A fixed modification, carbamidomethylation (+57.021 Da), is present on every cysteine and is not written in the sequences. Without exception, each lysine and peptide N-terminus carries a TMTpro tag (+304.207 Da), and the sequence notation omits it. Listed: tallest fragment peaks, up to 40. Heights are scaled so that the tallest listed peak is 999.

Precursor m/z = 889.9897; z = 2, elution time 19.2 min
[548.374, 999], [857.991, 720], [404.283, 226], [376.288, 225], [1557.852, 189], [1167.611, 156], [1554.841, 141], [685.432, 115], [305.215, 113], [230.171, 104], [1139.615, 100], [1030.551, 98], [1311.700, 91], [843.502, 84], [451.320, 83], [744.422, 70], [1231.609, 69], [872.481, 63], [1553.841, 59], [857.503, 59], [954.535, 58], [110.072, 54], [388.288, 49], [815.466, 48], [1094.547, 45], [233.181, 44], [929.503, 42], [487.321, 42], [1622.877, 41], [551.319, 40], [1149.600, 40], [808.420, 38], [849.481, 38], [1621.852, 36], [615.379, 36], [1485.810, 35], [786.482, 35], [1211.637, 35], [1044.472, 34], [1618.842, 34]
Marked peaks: 110.072 = H immonium, 305.215 = cleaved tag, 376.288 = a(1), 404.283 = b(1), 451.320 = y(1), 487.321 = b(2)-CH4SO, 548.374 = y(2), 551.319 = b(2), 615.379 = b(3)-CH4SO, 685.432 = y(3), 744.422 = b(4)-CH4SO, 786.482 = y(4), 808.420 = b(4), 843.502 = y(5), 857.991 = prec-CH4SO²⁺, 872.481 = b(5)-CH4SO, 929.503 = b(6)-CH4SO, 954.535 = y(6)-NH3, 1030.551 = b(7)-CH4SO, 1094.547 = b(7), 1167.611 = b(8)-CH4SO, 1211.637 = y(8)-NH3, 1231.609 = b(8), 1311.700 = y(9)-CH4SO
What it could be:
1. VM(ox)QEQGTHPK (99%)
Molecular formula: C64[13C]14H129N17[15N]4O23S | Calculated monoisotopic mass: 1777.9642 Da | Precursor mass error: +0.4 ppm | Explained intensity: 77% | Protein match: Myosin-9 (MYH9, P35579) | Location: 546-555 | Organism: Homo sapiens | Neutral mass: 1777.965 Da | Residues the ladder does not order: Q3-E4

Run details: Host proteins cross-linked to influenza A haemagglutinin were knocked down by siRNA in A549 cells, and the effect on the host proteome and on haemagglutinin glycosylation after infection was measured. Full proteome and glycopeptide-enriched samples were TMT-labelled, pooled and pre-fractionated before LC-MS/MS; these runs are full-proteome fractions of one TMT set. Proteins were subjected to digestion with trypsin. The peptide ions were fragmented by HCD.